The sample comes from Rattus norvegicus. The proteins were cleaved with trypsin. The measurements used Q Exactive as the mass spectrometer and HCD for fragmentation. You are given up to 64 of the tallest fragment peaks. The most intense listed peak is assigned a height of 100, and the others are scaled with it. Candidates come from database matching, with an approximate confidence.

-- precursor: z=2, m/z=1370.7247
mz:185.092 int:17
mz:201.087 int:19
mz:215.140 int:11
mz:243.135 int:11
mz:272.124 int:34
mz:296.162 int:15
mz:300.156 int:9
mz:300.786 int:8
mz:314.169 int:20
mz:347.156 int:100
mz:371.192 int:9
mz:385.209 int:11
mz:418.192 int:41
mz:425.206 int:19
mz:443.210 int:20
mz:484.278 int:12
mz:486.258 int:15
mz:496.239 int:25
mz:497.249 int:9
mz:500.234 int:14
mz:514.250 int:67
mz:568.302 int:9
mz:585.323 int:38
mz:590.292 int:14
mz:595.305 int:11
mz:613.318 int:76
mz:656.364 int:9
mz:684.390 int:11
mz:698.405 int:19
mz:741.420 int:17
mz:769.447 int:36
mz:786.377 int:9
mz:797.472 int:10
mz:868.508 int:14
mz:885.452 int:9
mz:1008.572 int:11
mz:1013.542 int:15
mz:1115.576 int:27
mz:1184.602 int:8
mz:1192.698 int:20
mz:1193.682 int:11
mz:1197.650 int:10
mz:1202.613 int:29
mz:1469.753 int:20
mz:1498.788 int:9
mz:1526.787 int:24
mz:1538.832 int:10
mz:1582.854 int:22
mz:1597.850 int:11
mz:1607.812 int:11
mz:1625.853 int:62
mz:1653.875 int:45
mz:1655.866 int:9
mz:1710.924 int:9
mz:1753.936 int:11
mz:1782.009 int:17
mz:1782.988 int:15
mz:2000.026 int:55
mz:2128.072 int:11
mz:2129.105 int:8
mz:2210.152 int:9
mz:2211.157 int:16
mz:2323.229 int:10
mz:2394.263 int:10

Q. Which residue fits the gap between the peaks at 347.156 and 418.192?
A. The residue mass of alanine (A) is 71.037, which matches the gap of 71.036.

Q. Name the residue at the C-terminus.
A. Glycine, G.

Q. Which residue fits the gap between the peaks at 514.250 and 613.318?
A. Measured gap 99.068 versus residue mass 99.068: a match to valine (V).

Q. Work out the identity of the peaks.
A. 347.156 = y4+, 418.192 = y5+, 1538.832 = y15+, 2000.026 = y19+, 243.135 = b2+, 314.169 = b3+, 443.210 = b4+, 514.250 = b5+, 613.318 = b6+, 741.420 = b7+, 1115.576 = b10+, 1202.613 = b11+, 1526.787 = b14+, 1625.853 = b15+, 1753.936 = b16+, 2210.152 = b20+, 2323.229 = b21+, 2394.263 = b22+, 1197.650 = b22++, 296.162 = b3-H2O+, 425.206 = b4-H2O+, 496.239 = b5-H2O+, 595.305 = b6-H2O+, 1184.602 = b11-H2O+, 1607.812 = b15-H2O+, 215.140 = a2+, 486.258 = a5+, 585.323 = a6+, 1498.788 = a14+, 1597.850 = a15+, 185.092 = internal SP, 201.087 = internal AE, 272.124 = internal AEA, 300.156 = internal EAV, 371.192 = internal AEAV, 385.209 = internal LAEA, 2211.157 = b20+ iso1

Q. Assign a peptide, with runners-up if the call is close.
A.
* ELAEAVKPNYSPNIVKEDLVLAPSSG, 0.99

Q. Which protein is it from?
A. Beta-ureidopropionase (Upb1, Q03248), residues 368 to 393.